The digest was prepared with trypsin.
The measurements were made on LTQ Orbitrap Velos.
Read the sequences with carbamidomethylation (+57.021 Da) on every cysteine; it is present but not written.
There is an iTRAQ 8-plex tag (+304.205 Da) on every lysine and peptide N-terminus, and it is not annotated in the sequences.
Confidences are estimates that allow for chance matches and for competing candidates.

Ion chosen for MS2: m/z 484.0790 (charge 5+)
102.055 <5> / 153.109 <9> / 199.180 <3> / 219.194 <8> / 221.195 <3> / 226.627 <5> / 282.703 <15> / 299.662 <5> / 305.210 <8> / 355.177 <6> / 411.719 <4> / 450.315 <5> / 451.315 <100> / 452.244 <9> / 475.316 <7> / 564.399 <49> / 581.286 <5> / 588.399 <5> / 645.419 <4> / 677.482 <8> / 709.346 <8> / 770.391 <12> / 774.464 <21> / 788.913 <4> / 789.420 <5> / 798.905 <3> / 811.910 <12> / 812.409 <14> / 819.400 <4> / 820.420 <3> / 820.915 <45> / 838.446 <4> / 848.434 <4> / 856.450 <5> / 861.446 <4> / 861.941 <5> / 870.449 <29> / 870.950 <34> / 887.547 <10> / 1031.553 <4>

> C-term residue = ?
Lysine (K).

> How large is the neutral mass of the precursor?
First m/z − 1.00728, then × 5: 2415.359 Da.

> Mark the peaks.
  451.315 y1
  564.399 y2
  282.703 y2++
  677.482 y3
  452.244 b1
  581.286 b2
  709.346 b3
  770.391 b10++
  820.915 b11++
  870.449 b12++
  811.910 b11-H2O++
  861.446 b12-H2O++
  861.941 b12-NH3++
  102.055 immonium E
  305.210 cleaved tag
  812.409 b11-H2O++ isotope
  870.950 b12++ isotope

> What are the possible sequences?
M(ox)EQLELFRGDTVLIK
Probability correct: 0.99
Alternative assignments: none close